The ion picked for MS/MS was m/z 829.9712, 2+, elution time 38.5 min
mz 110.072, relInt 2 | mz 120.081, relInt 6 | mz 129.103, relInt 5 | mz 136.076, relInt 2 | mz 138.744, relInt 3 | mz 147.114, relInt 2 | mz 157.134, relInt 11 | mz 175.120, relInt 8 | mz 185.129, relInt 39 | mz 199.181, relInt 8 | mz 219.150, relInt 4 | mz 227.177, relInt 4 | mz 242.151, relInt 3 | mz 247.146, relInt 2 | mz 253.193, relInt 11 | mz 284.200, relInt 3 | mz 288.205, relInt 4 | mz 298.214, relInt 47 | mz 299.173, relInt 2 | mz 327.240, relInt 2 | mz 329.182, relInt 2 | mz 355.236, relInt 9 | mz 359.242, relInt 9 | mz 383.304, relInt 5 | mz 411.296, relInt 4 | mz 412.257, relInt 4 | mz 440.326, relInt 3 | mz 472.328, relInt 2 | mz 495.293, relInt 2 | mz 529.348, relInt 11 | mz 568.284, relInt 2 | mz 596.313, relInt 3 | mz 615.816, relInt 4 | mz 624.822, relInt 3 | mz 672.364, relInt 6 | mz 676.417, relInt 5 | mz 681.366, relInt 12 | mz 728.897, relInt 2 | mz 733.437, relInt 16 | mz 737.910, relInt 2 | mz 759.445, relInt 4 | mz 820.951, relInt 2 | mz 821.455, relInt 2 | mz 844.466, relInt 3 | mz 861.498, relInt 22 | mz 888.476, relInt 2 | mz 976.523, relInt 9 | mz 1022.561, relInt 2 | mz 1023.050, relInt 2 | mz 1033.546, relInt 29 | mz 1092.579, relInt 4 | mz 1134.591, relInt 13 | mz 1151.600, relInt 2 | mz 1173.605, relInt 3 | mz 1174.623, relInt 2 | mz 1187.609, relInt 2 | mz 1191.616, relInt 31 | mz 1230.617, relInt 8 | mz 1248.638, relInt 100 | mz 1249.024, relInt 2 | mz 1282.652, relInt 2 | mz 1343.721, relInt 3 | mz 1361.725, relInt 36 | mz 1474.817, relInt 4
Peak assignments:
m/z 175.120: y1
m/z 288.205: y2
m/z 359.242: y3
m/z 472.328: y4
m/z 529.348: y5
m/z 676.417: y6
m/z 733.437: y7
m/z 861.498: y8
m/z 976.523: y9
m/z 1033.546: y10
m/z 1134.591: y11
m/z 1191.616: y12
m/z 596.313: y12²⁺
m/z 1248.638: y13
m/z 624.822: y13²⁺
m/z 1361.725: y14
m/z 681.366: y14²⁺
m/z 1474.817: y15
m/z 737.910: y15²⁺
m/z 185.129: b2
m/z 298.214: b3
m/z 411.296: b4
m/z 1187.609: b13
m/z 844.466: y8-NH3
m/z 1173.605: y12-H2O
m/z 1230.617: y13-H2O
m/z 615.816: y13-H2O²⁺
m/z 1343.721: y14-H2O
m/z 672.364: y14-H2O²⁺
m/z 728.897: y15-H2O²⁺
m/z 157.134: a2
m/z 383.304: a4
m/z 821.455: p-NH3²⁺
m/z 199.181: internal IL-CO
m/z 227.177: internal IL
m/z 242.151: internal GLA
m/z 284.200: internal ILG
m/z 329.182: internal LGGT
m/z 355.236: internal AILG
m/z 120.081: Imm-F
Rank 1: IAILGGTGDQGFGLALR
Confidence: 0.99
PTMs: none
Formula: C74H123N21O22
Precursor mass error: +7.6 ppm
Bond coverage: 15 of 16
Taxon: Methanococcus maripaludis
Neutral mass: 1657.928 Da
Stretches of unproven order: I1-A2

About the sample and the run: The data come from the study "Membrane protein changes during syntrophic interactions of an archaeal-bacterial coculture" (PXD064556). Species in the dataset: Nitratidesulfovibrio vulgaris str. Hildenborough and Methanococcus maripaludis S2. The sample: material: whole cells; medium: CCMA medium, anaerobic, 37 °C; time: stationary phase. Digestion was done with trypsin. Instrument and fragmentation method: Orbitrap Exploris 480, HCD.